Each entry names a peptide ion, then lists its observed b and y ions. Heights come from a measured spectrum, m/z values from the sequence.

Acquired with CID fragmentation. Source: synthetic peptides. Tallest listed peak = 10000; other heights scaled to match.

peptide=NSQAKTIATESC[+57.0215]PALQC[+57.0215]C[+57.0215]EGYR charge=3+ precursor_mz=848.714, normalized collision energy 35
330.141 / 298 [b3+], 338.182 / 298 [y2+], 342.642 / 149 [y5++], 372.206 / 597 [b7++], 395.204 / 1493 [y3+]
401.178 / 448 [b4+], 422.657 / 298 [y6++], 458.248 / 448 [b9++], 486.687 / 1045 [y7++], 522.770 / 1045 [b10++]
524.246 / 1194 [y4+], 529.273 / 298 [b5+], 543.229 / 1343 [y8++], 566.286 / 895 [b11++], 578.747 / 597 [y9++]
627.274 / 10000 [y10++], 630.321 / 895 [b6+], 646.301 / 2090 [b12++], 684.277 / 3730 [y5+], 694.827 / 895 [b13++]
707.289 / 2837 [y11++], 730.346 / 2986 [b14++], 743.405 / 3135 [b7+], 750.805 / 1940 [y12++], 786.888 / 5522 [b15++]
814.442 / 3582 [b8+], 815.326 / 2986 [y13++], 844.308 / 1194 [y6+], 865.850 / 746 [y14++], 901.369 / 2537 [y15++]
915.489 / 1343 [b9+], 930.933 / 2388 [b17++], 957.911 / 597 [y16++], 972.366 / 6416 [y7+], 1008.435 / 746 [y17++]
1010.948 / 746 [b18++], 1044.532 / 1642 [b10+], 1072.482 / 448 [y18++], 1075.469 / 2837 [b19++], 1085.450 / 2986 [y8+]
1103.980 / 895 [b20++], 1131.564 / 1493 [b11+], 1156.487 / 895 [y9+], 1172.030 / 448 [y20++], 1185.512 / 3879 [b21++]
1215.546 / 149 [y21++], 1253.540 / 7461 [y10+], 1291.595 / 3730 [b12+], 1413.571 / 597 [y11+], 1500.603 / 448 [y12+]
1572.769 / 448 [b15+]

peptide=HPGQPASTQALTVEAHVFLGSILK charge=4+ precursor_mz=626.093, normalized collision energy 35
259.130 / 1111 [b5++], 294.648 / 1852 [b6++], 338.164 / 370 [b7++], 388.688 / 741 [b8++], 420.199 / 1482 [b4+]
452.717 / 1482 [b9++], 488.236 / 4443 [b10++], 509.636 / 741 [y14+++], 517.334 / 741 [y5+], 542.829 / 1111 [y10++]
544.778 / 2964 [b11++], 576.001 / 1482 [y16+++], 588.289 / 1482 [b6+], 595.302 / 2222 [b12++], 607.351 / 1852 [y11++]
609.684 / 1852 [y17+++], 638.695 / 370 [y18+++], 656.885 / 4443 [y12++], 662.374 / 741 [y19+++], 675.321 / 1111 [b7+]
707.409 / 9629 [y13++], 709.357 / 741 [b14++], 744.876 / 370 [b15++], 748.059 / 1482 [b22+++], 763.951 / 10000 [y14++]
776.369 / 370 [b8+], 777.487 / 741 [y7+], 799.469 / 9629 [y15++], 862.939 / 741 [b17++], 863.499 / 4814 [y16++]
914.022 / 1111 [y17++], 936.474 / 370 [b18++], 957.538 / 4814 [y18++], 975.464 / 741 [b10+]

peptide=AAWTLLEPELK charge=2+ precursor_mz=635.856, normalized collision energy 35
260.197 / 500 [y2+], 329.161 / 200 [b3+], 389.239 / 200 [y3+], 430.208 / 500 [b4+], 471.779 / 400 [y8++]
486.292 / 3401 [y4+], 543.293 / 10000 [b5+], 564.819 / 1899 [y9++], 600.337 / 700 [y10++], 615.335 / 3000 [y5+]
656.377 / 1300 [b6+], 728.419 / 4700 [y6+], 785.419 / 2000 [b7+], 841.503 / 1000 [y7+], 882.472 / 700 [b8+]
942.551 / 700 [y8+], 1011.515 / 400 [b9+], 1124.599 / 1500 [b10+]

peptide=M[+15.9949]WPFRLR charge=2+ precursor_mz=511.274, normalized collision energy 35
175.119 / 3552 [y1+], 288.203 / 1578 [y2+], 334.122 / 2236 [b2+], 344.716 / 10000 [y5++], 367.676 / 395 [b5++]
424.218 / 1316 [b6++], 431.175 / 1184 [b3+], 437.756 / 1710 [y6++], 444.304 / 1578 [y3+], 578.243 / 395 [b4+]
591.373 / 789 [y4+], 688.425 / 8159 [y5+], 734.344 / 1710 [b5+], 847.428 / 4080 [b6+], 874.505 / 789 [y6+]

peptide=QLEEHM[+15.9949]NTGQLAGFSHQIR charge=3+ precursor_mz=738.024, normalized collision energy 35
288.203 / 667 [y2+], 320.680 / 333 [y5++], 394.214 / 667 [y6++], 416.262 / 1333 [y3+], 422.725 / 1333 [y7++]
458.243 / 2000 [y8++], 514.785 / 2000 [y9++], 528.724 / 1000 [b9++], 553.320 / 2333 [y4+], 578.815 / 333 [y10++]
592.754 / 1000 [b10++], 607.325 / 1000 [y11++], 640.353 / 9331 [y5+], 649.296 / 1000 [b11++], 657.849 / 2000 [y12++]
684.814 / 1000 [b12++], 713.325 / 333 [b13++], 714.871 / 1333 [y13++], 787.421 / 2000 [y6+], 788.388 / 2333 [y14++]
844.442 / 10000 [y7+], 856.918 / 3333 [y15++], 915.480 / 6001 [y8+], 921.439 / 1666 [y16++], 985.961 / 3000 [y17++]
1019.476 / 667 [b18++], 1028.564 / 1666 [y9+], 1213.644 / 333 [y11+]

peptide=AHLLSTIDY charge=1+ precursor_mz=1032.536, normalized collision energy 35
322.187 / 1200 [b3+], 435.271 / 1801 [b4+], 522.303 / 700 [b5+], 623.351 / 2000 [b6+], 711.356 / 500 [y6+]
736.435 / 7202 [b7+], 824.440 / 900 [y7+], 851.462 / 10000 [b8+], 961.499 / 100 [y8+]

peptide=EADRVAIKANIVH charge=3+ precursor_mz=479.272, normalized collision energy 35
156.077 / 5400 [y1+], 255.145 / 1000 [y2+], 277.158 / 300 [y5++], 316.114 / 100 [b3+], 321.664 / 200 [b6++]
341.206 / 2300 [y6++], 368.229 / 400 [y3+], 378.206 / 200 [b7++], 397.748 / 1600 [y7++], 433.266 / 700 [y8++]
442.253 / 200 [b8++], 472.215 / 200 [b4+], 482.272 / 200 [y4+], 482.801 / 200 [y9++], 534.793 / 900 [b10++]
553.309 / 7500 [y5+], 560.851 / 1700 [y10++], 571.283 / 800 [b5+], 591.336 / 800 [b11++], 618.365 / 3501 [y11++]
640.870 / 4199 [b12++], 642.321 / 3799 [b6+], 653.883 / 500 [y12++], 681.404 / 2100 [y6+], 755.405 / 10000 [b7+]
794.488 / 400 [y7+], 865.525 / 500 [y8+], 883.500 / 800 [b8+], 954.537 / 300 [b9+]

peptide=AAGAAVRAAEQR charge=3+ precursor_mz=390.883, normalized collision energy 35
143.081 / 700 [b2+], 200.103 / 200 [b3+], 271.140 / 300 [b4+], 303.178 / 100 [y2+], 342.177 / 100 [b5+]
415.236 / 700 [y7++], 450.754 / 1899 [y8++], 486.273 / 500 [y9++], 514.783 / 10000 [y10++], 550.302 / 1200 [y11++]

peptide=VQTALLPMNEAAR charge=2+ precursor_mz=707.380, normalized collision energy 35
228.134 / 200 [b2+], 329.182 / 200 [b3+], 400.219 / 300 [b4+], 446.236 / 200 [y4+], 513.303 / 1100 [b5+]
543.292 / 100 [y10++], 560.279 / 200 [y5+], 593.816 / 400 [y11++], 626.387 / 4299 [b6+], 657.845 / 200 [y12++]
691.319 / 200 [y6+], 788.372 / 10000 [y7+], 854.480 / 100 [b8+], 901.456 / 3201 [y8+], 1014.540 / 1400 [y9+]
1085.577 / 700 [y10+], 1168.603 / 100 [b11+], 1186.625 / 1500 [y11+], 1239.640 / 100 [b12+]

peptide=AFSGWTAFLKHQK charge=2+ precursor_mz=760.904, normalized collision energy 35
275.171 / 1482 [y2+], 306.145 / 741 [b3+], 363.166 / 741 [b4+], 400.742 / 1111 [y6++], 412.230 / 6665 [y3+]
486.785 / 1482 [y8++], 540.325 / 3333 [y4+], 549.246 / 1852 [b5+], 555.293 / 1482 [b10++], 579.825 / 2222 [y9++]
608.335 / 2964 [y10++], 650.293 / 1852 [b6+], 651.851 / 10000 [y11++], 653.409 / 4443 [y5+], 687.851 / 8521 [b12++]
721.330 / 2964 [b7+], 725.385 / 6294 [y12++], 800.478 / 4814 [y6+], 868.399 / 1482 [b8+], 871.515 / 5186 [y7+]
972.562 / 8149 [y8+], 981.483 / 2593 [b9+], 1109.578 / 1482 [b10+], 1158.642 / 1482 [y9+], 1215.663 / 741 [y10+]
1246.637 / 741 [b11+], 1302.695 / 2222 [y11+], 1374.695 / 741 [b12+]